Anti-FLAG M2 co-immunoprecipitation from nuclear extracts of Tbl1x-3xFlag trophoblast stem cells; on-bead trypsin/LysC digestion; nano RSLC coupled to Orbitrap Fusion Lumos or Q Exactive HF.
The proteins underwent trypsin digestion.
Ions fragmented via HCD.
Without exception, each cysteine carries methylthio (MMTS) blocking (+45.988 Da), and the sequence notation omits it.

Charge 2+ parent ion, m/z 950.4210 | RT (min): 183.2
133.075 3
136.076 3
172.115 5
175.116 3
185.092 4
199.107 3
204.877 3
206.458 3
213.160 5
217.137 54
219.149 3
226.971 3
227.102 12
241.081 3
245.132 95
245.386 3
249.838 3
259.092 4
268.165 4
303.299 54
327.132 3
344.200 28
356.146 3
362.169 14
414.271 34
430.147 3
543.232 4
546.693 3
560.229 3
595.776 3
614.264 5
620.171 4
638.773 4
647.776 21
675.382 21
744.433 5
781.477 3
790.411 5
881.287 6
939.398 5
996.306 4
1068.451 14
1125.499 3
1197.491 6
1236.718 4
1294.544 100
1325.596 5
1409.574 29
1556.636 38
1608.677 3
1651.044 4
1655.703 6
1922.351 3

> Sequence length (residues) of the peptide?
It contains 17 residues.

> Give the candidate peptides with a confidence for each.
MLVFDPEECDGGFPGLK
Probability correct: 99%
Other possibilities: none in contention

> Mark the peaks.
199.107 (int PE-CO), 213.160 (int LV), 217.137 (a2), 227.102 (int PE), 241.081 (int EE-H2O), 245.132 (b2), 259.092 (int EE), 268.165 (int PGL), 344.200 (b3), 356.146 (int PEE), 362.169 (int VFD), 414.271 (y4), 620.171 (int PEECD), 638.773 (y12-H2O^2+), 647.776 (y12^2+), 675.382 (y7), 790.411 (y8), 939.398 (y9), 1068.451 (y10), 1197.491 (y11), 1294.544 (y12), 1409.574 (y13), 1556.636 (y14), 1655.703 (y15)

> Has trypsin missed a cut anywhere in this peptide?
No missed cleavages.

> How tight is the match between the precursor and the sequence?
We calculate m/z 950.4199, so the error is +1.1 ppm.

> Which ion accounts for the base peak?
m/z 1294.544, ion y12, the last 12 residues (PEECDGGFPGLK), charge 1+.